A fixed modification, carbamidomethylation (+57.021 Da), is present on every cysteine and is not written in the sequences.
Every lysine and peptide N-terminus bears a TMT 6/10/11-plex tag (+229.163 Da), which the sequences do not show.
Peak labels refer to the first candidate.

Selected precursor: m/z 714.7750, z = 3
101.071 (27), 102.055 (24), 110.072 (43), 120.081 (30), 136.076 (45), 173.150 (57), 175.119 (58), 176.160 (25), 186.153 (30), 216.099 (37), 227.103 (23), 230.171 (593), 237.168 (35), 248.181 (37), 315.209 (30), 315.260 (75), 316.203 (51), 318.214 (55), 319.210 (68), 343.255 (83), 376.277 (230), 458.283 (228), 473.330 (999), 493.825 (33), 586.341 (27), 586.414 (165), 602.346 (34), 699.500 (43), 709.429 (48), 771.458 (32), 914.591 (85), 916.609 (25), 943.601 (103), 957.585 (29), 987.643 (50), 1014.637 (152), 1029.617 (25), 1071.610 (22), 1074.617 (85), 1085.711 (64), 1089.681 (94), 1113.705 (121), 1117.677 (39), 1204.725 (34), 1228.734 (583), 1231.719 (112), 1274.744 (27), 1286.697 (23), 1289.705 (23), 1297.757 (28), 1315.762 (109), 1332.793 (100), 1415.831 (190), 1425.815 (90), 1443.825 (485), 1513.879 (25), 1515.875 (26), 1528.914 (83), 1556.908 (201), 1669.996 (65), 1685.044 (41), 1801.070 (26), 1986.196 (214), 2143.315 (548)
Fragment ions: 101.071 = Q immonium, 216.099 = internal-SQ, 230.171 = intact tag, 237.168 = y2^2+, 315.260 = a1, 343.255 = b1, 376.277 = y1, 458.283 = b2, 473.330 = y2, 586.341 = b3, 586.414 = y3, 699.500 = y4, 914.591 = y6, 943.601 = b4, 1014.637 = b5, 1029.617 = y7, 1085.711 = a6, 1113.705 = b6, 1228.734 = b7, 1297.757 = b8-H2O, 1315.762 = b8, 1415.831 = a9, 1425.815 = b9-H2O, 1443.825 = b9, 1528.914 = a10, 1556.908 = b10, 1669.996 = b11, 1685.044 = y11
ID: IDQKAVDSQILPK [99%]
Modified residues: only the fixed ones; Formula: C88[13C]12H171N20[15N]3O27; Error: +0.2 ppm; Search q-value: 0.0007; Source protein: Large ribosomal subunit protein eL6 (RPL6, Q02878); Taxon: Homo sapiens; Observed mass: 2141.303 Da; Order taken from the database: none

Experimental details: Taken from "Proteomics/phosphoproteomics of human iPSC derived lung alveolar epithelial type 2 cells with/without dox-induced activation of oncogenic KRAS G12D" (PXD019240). Species: Homo sapiens. Digestion enzyme: trypsin. Mass spectrometer used: Q Exactive HF-X. Charge deconvolution was applied to those fragments whose charge was readable.